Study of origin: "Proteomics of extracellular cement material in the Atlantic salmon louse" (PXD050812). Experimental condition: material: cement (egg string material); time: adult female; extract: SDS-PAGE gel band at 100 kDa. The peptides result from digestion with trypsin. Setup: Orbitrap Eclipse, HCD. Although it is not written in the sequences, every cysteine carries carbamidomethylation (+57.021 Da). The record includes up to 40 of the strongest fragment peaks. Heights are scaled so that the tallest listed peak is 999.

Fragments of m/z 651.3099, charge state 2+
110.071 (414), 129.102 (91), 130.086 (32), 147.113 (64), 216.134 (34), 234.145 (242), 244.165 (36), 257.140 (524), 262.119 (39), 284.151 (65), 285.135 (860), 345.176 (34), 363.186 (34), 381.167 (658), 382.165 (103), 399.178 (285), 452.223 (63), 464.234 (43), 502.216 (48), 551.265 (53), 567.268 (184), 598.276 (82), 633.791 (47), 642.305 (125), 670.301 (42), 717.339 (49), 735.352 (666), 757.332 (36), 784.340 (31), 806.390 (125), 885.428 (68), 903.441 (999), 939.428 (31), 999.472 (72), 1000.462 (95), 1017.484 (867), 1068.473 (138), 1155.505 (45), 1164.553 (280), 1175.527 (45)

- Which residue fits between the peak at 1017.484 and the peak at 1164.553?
  The separation is 147.069, consistent with phenylalanine (F) at residue mass 147.068.

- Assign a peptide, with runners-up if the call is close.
  HFNPAPSSTESK
Confidence: almost certain

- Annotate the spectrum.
  H immonium (110.071) | y1-18 (129.102) | y1-17 (130.086) | y1 (147.113) | y2-18 (216.134) | y2 (234.145) | a2 (257.140) | FN internal (262.119) | b2 (285.135) | y3-18 (345.176) | y3 (363.186) | b3-18 (381.167) | b3 (399.178) | y9^2+ (452.223) | y4 (464.234) | PSSTE internal (502.216) | y5 (551.265) | b5 (567.268) | parent-18^2+ (642.305) | y7-18 (717.339) | y7 (735.352) | y8 (806.390) | y9-18 (885.428) | y9 (903.441) | b9 (939.428) | y10-18 (999.472) | y10-17 (1000.462) | y10 (1017.484) | b10 (1068.473) | b11 (1155.505) | y11 (1164.553)

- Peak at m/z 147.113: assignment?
  Assignment for m/z 147.113: y1, i.e. the last residue (K), charge 1+.

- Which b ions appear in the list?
  b2, b3, b5, b9, b10 and b11.

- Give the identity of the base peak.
  That peak, m/z 903.441, is y9: the last 9 residues (PAPSSTESK), charge 1+.